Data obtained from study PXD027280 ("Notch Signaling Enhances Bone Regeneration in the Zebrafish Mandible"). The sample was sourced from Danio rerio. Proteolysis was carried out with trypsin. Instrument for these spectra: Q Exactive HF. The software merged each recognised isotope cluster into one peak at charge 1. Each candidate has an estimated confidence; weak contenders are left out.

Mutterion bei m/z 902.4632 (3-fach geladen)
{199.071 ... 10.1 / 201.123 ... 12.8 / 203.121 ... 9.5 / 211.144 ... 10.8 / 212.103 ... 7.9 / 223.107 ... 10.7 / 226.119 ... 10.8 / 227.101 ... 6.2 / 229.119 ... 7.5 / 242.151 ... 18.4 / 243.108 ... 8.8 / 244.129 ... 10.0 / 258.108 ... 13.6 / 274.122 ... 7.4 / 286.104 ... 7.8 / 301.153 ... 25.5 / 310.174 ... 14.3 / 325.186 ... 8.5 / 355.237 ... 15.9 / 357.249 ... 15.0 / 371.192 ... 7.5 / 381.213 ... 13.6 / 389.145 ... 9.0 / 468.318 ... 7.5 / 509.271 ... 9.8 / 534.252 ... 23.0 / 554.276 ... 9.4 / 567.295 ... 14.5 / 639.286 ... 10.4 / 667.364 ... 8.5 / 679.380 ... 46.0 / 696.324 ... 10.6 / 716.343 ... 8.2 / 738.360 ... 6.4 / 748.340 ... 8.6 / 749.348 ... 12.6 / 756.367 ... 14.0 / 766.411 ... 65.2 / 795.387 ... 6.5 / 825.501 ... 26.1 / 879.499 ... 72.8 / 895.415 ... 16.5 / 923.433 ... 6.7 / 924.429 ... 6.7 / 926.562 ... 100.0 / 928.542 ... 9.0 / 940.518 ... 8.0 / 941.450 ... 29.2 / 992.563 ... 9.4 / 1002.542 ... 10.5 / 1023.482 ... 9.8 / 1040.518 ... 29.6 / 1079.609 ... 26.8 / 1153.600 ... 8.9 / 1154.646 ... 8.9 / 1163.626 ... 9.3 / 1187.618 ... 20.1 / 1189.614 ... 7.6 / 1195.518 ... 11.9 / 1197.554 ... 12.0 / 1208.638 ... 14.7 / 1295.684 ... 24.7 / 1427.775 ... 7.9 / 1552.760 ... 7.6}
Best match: EVWNQVNAVLQESESILSGLQAYK
Conf.: 99%
Close rivals: nothing close
Formula: C120H189N31O40 | Monoisotopic mass: 2704.3708 Da | Matched intensity: 47% | Bond coverage: 14 of 23 | Residues the ladder does not order: E1-V2, W3-V6, N7-A8, Q11-E12, S15-I16, G19-L20, Y23-K24
Marked peaks:
{199.071 ... 10.1 <none> / 201.123 ... 12.8 <a2> / 203.121 ... 9.5 <none> / 211.144 ... 10.8 <none> / 212.103 ... 7.9 <none> / 223.107 ... 10.7 <none> / 226.119 ... 10.8 <none> / 227.101 ... 6.2 <none> / 229.119 ... 7.5 <b2> / 242.151 ... 18.4 <int LQ> / 243.108 ... 8.8 <int NQ> / 244.129 ... 10.0 <none> / 258.108 ... 13.6 <int QE> / 274.122 ... 7.4 <none> / 286.104 ... 7.8 <none> / 301.153 ... 25.5 <none> / 310.174 ... 14.3 <y2> / 325.186 ... 8.5 <none> / 355.237 ... 15.9 <none> / 357.249 ... 15.0 <none> / 371.192 ... 7.5 <int LQE> / 381.213 ... 13.6 <y3> / 389.145 ... 9.0 <none> / 468.318 ... 7.5 <none> / 509.271 ... 9.8 <y4> / 534.252 ... 23.0 <none> / 554.276 ... 9.4 <none> / 567.295 ... 14.5 <none> / 639.286 ... 10.4 <b5-H2O> / 667.364 ... 8.5 <none> / 679.380 ... 46.0 <y6> / 696.324 ... 10.6 <none> / 716.343 ... 8.2 <none> / 738.360 ... 6.4 <b6-H2O> / 748.340 ... 8.6 <none> / 749.348 ... 12.6 <none> / 756.367 ... 14.0 <b6> / 766.411 ... 65.2 <y7> / 795.387 ... 6.5 <none> / 825.501 ... 26.1 <none> / 879.499 ... 72.8 <y8> / 895.415 ... 16.5 <none> / 923.433 ... 6.7 <b8-H2O> / 924.429 ... 6.7 <b8-NH3> / 926.562 ... 100.0 <none> / 928.542 ... 9.0 <none> / 940.518 ... 8.0 <none> / 941.450 ... 29.2 <b8> / 992.563 ... 9.4 <none> / 1002.542 ... 10.5 <none> / 1023.482 ... 9.8 <b9-NH3> / 1040.518 ... 29.6 <b9> / 1079.609 ... 26.8 <y10> / 1153.600 ... 8.9 <b10> / 1154.646 ... 8.9 <none> / 1163.626 ... 9.3 <none> / 1187.618 ... 20.1 <none> / 1189.614 ... 7.6 <none> / 1195.518 ... 11.9 <none> / 1197.554 ... 12.0 <none> / 1208.638 ... 14.7 <y11> / 1295.684 ... 24.7 <y12> / 1427.775 ... 7.9 <none> / 1552.760 ... 7.6 <none>}